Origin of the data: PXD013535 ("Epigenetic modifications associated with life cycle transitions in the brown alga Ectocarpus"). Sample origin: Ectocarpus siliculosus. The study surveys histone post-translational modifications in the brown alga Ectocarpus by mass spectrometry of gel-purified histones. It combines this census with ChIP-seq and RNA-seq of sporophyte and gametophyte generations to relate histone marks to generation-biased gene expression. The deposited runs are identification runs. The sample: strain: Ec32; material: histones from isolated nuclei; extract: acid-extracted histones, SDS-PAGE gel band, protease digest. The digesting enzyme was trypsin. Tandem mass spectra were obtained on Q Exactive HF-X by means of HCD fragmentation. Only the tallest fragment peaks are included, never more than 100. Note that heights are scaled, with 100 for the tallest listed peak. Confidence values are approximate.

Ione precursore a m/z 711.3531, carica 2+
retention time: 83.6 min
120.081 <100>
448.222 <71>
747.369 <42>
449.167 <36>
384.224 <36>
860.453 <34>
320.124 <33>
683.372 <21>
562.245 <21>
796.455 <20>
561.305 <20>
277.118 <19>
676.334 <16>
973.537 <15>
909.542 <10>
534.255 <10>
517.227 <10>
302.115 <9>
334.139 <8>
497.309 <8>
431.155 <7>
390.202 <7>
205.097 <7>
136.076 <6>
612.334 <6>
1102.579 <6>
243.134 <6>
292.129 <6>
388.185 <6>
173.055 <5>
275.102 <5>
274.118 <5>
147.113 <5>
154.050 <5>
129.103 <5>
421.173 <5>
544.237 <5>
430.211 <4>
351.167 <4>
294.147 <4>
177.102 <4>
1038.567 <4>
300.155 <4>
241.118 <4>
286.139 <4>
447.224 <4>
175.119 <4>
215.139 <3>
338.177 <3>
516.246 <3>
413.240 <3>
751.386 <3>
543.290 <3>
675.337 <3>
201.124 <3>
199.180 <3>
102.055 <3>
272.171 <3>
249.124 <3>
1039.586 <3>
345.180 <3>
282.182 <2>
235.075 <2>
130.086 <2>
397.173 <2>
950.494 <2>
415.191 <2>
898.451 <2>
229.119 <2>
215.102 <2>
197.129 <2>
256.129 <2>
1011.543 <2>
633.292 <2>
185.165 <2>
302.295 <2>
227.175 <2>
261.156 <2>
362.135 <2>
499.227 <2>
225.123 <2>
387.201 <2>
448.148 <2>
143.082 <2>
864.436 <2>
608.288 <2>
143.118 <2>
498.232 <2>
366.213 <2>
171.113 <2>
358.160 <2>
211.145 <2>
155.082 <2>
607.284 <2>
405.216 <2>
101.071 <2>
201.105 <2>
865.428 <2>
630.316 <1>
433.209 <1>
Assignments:
- 147.113: y1
- 294.147: y2
- 351.167: y3
- 448.222: y4
- 561.305: y5
- 676.334: y6
- 747.369: y7
- 860.453: y8
- 973.537: y9
- 1102.579: y10
- 173.055: b2
- 320.124: b3
- 449.167: b4
- 562.245: b5
- 675.337: b6
- 129.103: y1-H2O
- 130.086: y1-NH3
- 277.118: y2-NH3
- 334.139: y3-NH3
- 384.224: y4-CH4SO
- 430.211: y4-H2O
- 497.309: y5-CH4SO
- 612.334: y6-CH4SO
- 683.372: y7-CH4SO
- 796.455: y8-CH4SO
- 909.542: y9-CH4SO
- 302.115: b3-H2O
- 431.155: b4-H2O
- 544.237: b5-H2O
- 292.129: a3
- 421.173: a4
- 534.255: a5
- 155.082: int(PG)
- 177.102: int(GF-CO)
- 199.180: int(LI-CO)
- 201.124: int(DL-CO)
- 205.097: int(GF)
- 211.145: int(LP)
- 215.139: int(EL-CO)
- 225.123: int(EL-H2O)
- 227.175: int(LI)
- 229.119: int(DL)
- 243.134: int(EL)
- 300.155: int(IAD)
- 390.202: int(FEL)
- 413.240: int(LIAD)
- 447.224: int(GFEL)
- 102.055: Imm-E
- 120.081: Imm-F
Plausible peptides:
- DGFELIADLPGM(ox)K: near certain, 99%
Molecular formula: C63H100N14O21S | Precursor error: +0.6 ppm | Explained intensity: 83% | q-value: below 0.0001 | Protein: Small heat shock protein heat shock protein 20 (HSP20, D7FUU6) | Protein's organism: Ectocarpus siliculosus | Observed mass: 1420.692 Da